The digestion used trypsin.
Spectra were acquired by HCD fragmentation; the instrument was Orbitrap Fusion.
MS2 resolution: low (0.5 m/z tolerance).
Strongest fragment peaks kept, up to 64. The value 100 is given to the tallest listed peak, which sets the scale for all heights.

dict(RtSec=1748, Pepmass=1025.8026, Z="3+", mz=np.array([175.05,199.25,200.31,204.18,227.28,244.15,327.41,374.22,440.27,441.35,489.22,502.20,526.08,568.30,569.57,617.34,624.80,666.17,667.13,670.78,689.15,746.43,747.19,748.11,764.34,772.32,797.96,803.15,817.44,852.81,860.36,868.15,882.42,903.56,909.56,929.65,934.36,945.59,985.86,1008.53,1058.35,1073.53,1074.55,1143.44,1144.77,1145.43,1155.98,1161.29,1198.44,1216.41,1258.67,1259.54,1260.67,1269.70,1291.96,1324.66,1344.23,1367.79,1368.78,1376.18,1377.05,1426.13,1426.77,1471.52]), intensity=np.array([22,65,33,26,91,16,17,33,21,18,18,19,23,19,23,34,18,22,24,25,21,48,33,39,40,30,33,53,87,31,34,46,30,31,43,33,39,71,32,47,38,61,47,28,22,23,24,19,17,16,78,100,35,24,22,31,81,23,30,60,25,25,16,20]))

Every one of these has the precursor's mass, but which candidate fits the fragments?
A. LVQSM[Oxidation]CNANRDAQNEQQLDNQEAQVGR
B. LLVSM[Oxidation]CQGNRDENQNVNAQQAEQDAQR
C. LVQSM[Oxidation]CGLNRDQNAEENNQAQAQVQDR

Chosen: B (LLVSM[Oxidation]CQGNRDENQNVNAQQAEQDAQR).

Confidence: 0.99
Annotation: 175.05 -> y1; 374.22 -> y3; 489.22 -> y4; 617.34 -> y5; 746.43 -> y6; 817.44 -> y7; 945.59 -> y8; 1073.53 -> y9; 1144.77 -> y10; 1258.67 -> y11; 1143.44 -> y20++; 227.28 -> b2; 803.15 -> b14++; 860.36 -> b15++; 909.56 -> b16++; 199.25 -> a2; 1074.55 -> y9 isotope